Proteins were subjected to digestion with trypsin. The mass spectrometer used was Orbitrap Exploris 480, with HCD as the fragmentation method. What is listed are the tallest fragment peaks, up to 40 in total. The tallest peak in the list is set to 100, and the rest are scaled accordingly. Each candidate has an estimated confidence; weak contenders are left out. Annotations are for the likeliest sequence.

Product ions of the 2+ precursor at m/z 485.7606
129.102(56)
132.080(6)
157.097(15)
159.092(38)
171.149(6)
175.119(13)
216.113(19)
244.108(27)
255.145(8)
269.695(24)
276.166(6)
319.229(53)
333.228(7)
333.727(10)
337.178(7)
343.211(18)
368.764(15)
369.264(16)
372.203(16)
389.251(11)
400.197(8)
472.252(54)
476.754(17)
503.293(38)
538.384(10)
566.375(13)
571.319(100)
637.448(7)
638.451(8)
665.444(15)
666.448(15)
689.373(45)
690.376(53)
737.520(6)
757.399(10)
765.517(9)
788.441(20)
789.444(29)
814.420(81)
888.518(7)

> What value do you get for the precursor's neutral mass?
M = (m/z − 1.00728) × 2 = 969.507 Da.

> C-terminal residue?
Arginine [R].

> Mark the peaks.
* 129.102 = a2
* 157.097 = b2
* 159.092 = immonium W
* 175.119 = y1
* 216.113 = internal GW-CO
* 244.108 = internal GW
* 255.145 = y2-NH3
* 343.211 = y3
* 372.203 = a4
* 400.197 = b4
* 472.252 = y4
* 476.754 = parent-H2O++
* 571.319 = y5
* 757.399 = y6
* 814.420 = y7

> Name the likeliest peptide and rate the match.
GVGWVEAPR
Certainty: 0.99
Probable second peptide in the scan: ARKPIVVWNITR [z=3] - y2 276.166, y3 389.251, y4 503.293, b5 566.375, b6 665.444, y5 689.373, y6 788.441